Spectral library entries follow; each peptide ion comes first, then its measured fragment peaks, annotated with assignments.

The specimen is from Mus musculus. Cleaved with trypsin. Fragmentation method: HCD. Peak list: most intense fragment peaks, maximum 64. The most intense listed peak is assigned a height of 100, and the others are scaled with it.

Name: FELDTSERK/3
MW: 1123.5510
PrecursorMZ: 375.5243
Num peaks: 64
84.045 5 immonium E-H2O
84.081 26 immonium K-NH3
86.097 48 immonium L/I
102.055 6 immonium E
110.072 7
120.081 64 immonium F
123.117 5
129.102 38 y1-H2O
130.086 33 y1-NH3
136.076 5
141.103 8
143.118 5
147.113 52 y1
157.133 18
169.133 24
173.129 5
175.119 37
185.165 8
197.128 11
201.122 8
207.112 7
213.160 11
215.139 10
216.907 8
233.132 50
240.134 11
243.134 7
244.166 10
249.123 13 a2
258.144 24
261.127 16
268.166 6
268.202 7
276.155 33
277.120 5 b2
287.008 6
296.197 9
306.191 14
310.672 6 y5++
334.728 5
336.228 9
338.183 6
342.718 100
357.067 23
357.223 6
359.068 9
360.196 16
368.187 5 y6++
389.238 33
390.248 8
399.225 5
401.288 7
409.283 7
465.271 5
480.245 6 y8-H2O++
488.308 33
519.289 6 y4
522.231 9
538.322 8
566.290 12
601.395 10
611.375 29
620.336 8 y5
735.359 9 y6
Posterior probability: 0.95

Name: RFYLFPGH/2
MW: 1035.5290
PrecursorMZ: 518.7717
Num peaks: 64
72.081 12
81.070 6
84.045 6
84.081 15
86.097 43 immonium L/I
91.058 6
101.071 5
102.056 6
110.072 36 immonium H
112.087 3 immonium R-NH3
120.081 28 immonium F
123.117 25
128.108 4
129.102 17
130.087 8
136.076 17 immonium Y
143.094 8
143.118 8
145.050 3
147.113 13
149.045 23
156.077 68 y1
159.092 3
167.055 31
171.113 3
173.129 4
175.119 16
178.086 20
184.133 8
187.108 6
199.181 5
201.123 4
202.107 34
213.099 11 y2
216.123 3
217.136 3
221.084 4
223.063 5
225.043 3
239.095 7
244.166 3
245.150 3
261.160 4
281.051 27
284.186 9
284.683 16
299.062 100
307.128 5
310.151 27 y3
325.722 4
341.019 3
344.976 20
359.028 14
359.239 3
384.735 4
415.037 20
485.286 9
552.328 4 a4
580.323 11 b4
699.398 11 a5
701.397 6
727.392 17 b5
853.469 4 a7
881.465 13 b7
Posterior probability: 0.98

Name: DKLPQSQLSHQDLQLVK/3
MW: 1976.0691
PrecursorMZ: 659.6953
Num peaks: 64
136.075 8
147.112 15 y1
175.119 9
198.124 5
200.138 6
203.084 5
209.092 10
217.137 6
226.118 37 b2-H2O
228.134 8
244.128 35 b2
246.181 8 y2
270.181 14
302.097 37
316.168 5
318.111 8
329.218 7 a3
339.202 29 b3-H2O
340.189 8 b3-NH3
357.213 37 b3
359.263 5 y3
370.159 7
402.233 12
405.143 5
415.178 10
433.137 30
470.219 7
485.560 5
509.239 5
518.223 5
540.963 6 y14+++
541.293 7 y14+++ M+1
546.220 14
554.291 5 internal PQSQL
600.410 6 y5
623.316 5 b11-NH3++
631.808 17
641.351 7
642.339 4
650.334 5
653.291 5
670.823 6
688.349 15
698.382 11 y12++
715.439 5 y6
727.832 11
753.894 5 y13-NH3++
754.385 4
762.416 5 y13++
763.351 15
793.418 6
801.928 7 y14-H2O++
802.424 10 y14-NH3++
810.936 100 y14++
819.446 8
834.399 5
843.504 8
867.478 17 y15++
980.547 7 y8
1021.474 11
1022.462 4
1067.581 11 y9
1180.664 5 y10
1395.763 6 y12
Posterior probability: 0.99